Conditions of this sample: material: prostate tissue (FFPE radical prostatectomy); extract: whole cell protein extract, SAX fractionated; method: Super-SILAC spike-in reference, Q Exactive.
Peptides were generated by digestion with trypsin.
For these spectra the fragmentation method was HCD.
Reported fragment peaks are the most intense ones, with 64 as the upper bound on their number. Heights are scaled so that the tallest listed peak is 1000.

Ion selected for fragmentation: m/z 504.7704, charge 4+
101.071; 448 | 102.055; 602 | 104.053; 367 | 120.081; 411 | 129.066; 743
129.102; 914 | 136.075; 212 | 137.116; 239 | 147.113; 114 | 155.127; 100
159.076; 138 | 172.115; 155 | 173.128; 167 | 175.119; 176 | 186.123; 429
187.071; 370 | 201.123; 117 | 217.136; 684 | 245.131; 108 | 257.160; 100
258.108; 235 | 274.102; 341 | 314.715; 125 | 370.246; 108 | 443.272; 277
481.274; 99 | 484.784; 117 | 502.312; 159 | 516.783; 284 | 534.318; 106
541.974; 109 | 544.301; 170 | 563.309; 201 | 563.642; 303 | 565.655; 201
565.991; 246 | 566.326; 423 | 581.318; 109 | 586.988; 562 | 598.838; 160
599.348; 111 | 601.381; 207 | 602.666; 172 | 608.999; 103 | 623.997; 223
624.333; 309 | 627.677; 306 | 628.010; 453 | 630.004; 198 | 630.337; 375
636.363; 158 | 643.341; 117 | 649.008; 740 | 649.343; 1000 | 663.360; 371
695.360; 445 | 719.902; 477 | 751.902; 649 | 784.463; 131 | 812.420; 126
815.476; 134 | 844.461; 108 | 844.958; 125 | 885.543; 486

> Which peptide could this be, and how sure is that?
1. AGEAGKLEEVM[Oxidation]QELRALR | 0.99

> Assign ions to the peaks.
649.343 y17+++ iso1, 129.066 b2, 649.008 y17+++, 751.902 y12++, 102.055 immonium E, 586.988 y15+++, 719.902 y12-CH4SO++, 101.071 a2, 695.360 y11++, 630.337 y16+++ iso1, 663.360 y11-CH4SO++, 104.053 immonium M, 563.642 y14+++ iso1, 516.783 y8++, 258.108 b3, 563.309 y14+++, 630.004 y16+++, 175.119 y1, 544.301 y13+++, 314.715 y5++, 844.958 y14++ iso1, 484.784 y8-CH4SO++, 370.246 AGKL internal, 844.461 y14++, 257.160 AGK internal

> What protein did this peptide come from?
Coronin-1B (CORO1B, Q9BR76), residues 447 to 464.

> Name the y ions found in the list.
y1, y5, y8, y11, y12, y13, y14, y15, y16 and y17.

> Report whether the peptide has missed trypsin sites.
Missed sites: 2, after K6 and R15.